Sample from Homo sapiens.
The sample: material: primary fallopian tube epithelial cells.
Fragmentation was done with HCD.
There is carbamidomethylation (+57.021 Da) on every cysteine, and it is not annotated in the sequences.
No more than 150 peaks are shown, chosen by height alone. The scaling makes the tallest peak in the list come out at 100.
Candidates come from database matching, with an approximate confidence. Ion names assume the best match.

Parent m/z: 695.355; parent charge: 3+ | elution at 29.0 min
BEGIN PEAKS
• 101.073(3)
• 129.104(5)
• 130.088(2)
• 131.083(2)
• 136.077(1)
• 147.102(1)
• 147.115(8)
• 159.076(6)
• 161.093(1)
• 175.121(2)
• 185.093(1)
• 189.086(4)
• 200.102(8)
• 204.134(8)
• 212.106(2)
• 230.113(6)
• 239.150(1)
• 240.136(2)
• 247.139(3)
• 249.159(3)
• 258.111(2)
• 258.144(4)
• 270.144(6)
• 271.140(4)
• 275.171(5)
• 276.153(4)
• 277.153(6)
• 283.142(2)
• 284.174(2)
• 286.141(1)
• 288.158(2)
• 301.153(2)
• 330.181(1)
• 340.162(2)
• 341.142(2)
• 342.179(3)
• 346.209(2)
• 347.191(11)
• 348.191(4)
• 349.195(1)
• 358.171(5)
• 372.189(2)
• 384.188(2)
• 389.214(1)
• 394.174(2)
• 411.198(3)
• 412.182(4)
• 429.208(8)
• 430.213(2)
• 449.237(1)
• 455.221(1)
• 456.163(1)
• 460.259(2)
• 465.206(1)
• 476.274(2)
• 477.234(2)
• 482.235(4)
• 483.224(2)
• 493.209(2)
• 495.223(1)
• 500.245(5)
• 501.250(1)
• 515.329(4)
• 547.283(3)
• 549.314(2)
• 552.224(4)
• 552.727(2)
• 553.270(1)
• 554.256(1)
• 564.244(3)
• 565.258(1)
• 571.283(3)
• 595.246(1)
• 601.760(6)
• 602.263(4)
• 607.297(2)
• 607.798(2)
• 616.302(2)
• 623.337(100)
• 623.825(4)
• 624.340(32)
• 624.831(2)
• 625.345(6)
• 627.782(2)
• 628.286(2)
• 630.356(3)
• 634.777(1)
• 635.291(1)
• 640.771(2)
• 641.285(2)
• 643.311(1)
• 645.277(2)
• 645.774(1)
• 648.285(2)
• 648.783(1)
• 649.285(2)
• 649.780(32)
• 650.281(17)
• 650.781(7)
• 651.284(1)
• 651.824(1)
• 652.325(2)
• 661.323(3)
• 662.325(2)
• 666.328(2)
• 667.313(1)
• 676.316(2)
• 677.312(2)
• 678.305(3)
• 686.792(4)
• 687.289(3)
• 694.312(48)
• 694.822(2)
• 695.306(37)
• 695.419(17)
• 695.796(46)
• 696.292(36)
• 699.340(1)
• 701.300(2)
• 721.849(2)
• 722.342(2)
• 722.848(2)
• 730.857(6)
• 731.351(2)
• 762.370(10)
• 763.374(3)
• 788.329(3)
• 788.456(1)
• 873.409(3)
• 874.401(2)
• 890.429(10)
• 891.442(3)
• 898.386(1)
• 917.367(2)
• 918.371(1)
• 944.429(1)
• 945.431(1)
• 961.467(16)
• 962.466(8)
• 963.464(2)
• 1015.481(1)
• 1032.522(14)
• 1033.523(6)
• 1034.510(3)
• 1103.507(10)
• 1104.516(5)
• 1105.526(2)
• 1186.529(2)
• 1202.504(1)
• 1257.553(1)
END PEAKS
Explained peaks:
129.104	a2
130.088	y1-NH3
147.115	y1
200.102	internal AAG
204.134	y2
230.113	internal SAA
258.144	y3-NH3
271.140	b4
275.171	y3
301.153	internal AQT
342.179	internal AAQA
346.209	y4
347.191	b9-H2O^2
358.171	internal SAAQ
372.189	internal AAQT
547.283	y6
607.297	y13-H2O^2
607.798	y13-H2O^2 iso1
616.302	y13^2
643.311	y7-H2O
651.824	y14^2
661.323	y7
662.325	y7 iso1
721.849	y16-H2O^2
722.342	y16-NH3^2
722.848	y16-NH3^2 iso1
730.857	y16^2
762.370	y8
763.374	y8 iso1
873.409	y9-NH3
890.429	y9
944.429	y10-NH3
945.431	y10-NH3 iso1
961.467	y10
962.466	y10 iso1
963.464	y10 iso2
1015.481	y11-NH3
Ranked matches:
  GVGGPGAKSAAQAAAQTNSNAAGK (secure)
Modified residues: none
Elemental formula: C84H142N30O32
Calculated monoisotopic mass: 2083.0406 Da
Backbone bonds with an ion: 13 of 23
Protein match: SERPINE1 mRNA-binding protein 1 (SERBP1, Q8NC51)
Protein positions: 45-68
Protein's organism: Homo sapiens
Precursor neutral mass: 2083.043 Da